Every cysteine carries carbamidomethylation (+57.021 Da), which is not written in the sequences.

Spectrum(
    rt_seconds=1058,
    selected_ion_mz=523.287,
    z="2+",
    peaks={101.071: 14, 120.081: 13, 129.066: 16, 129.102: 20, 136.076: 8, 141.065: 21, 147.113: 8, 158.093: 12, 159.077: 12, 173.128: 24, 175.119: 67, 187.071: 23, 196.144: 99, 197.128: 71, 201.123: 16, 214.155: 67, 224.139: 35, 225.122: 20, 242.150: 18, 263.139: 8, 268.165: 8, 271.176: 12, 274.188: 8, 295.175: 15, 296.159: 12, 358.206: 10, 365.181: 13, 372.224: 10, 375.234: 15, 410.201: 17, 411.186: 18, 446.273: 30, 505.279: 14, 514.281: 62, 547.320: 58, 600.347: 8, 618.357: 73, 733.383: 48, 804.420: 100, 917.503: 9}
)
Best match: QLADATATVR
Assignment confidence: almost certain
PTMs: none; Molecular formula: C43H76N14O16; Cleavages seen: 9 of 9; Precursor neutral mass: 1044.559 Da; Order taken from the database: none
Annotated peaks: a1 101.07, y1-17 158.09, internal AD-28 159.08, internal TV-28 173.13, y1 175.12, internal AD 187.07, internal TV 201.12, a2 214.16, b2-18 224.14, b2-17 225.12, b2 242.15, y2 274.19, b3-18 295.18, b3-17 296.16, y3-17 358.21, y3 375.23, b4-18 410.20, b4-17 411.19, y4 446.27, p-18^2 514.28, y5 547.32, y6-18 600.35, y6 618.36, y7 733.38, y8 804.42, y9 917.50

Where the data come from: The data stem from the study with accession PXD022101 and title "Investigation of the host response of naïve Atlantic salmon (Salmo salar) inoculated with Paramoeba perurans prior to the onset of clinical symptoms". Species of origin: Salmo salar. Sample details: material: blood serum. The proteins underwent trypsin digestion. Instrument: Q Exactive (fragmentation by HCD).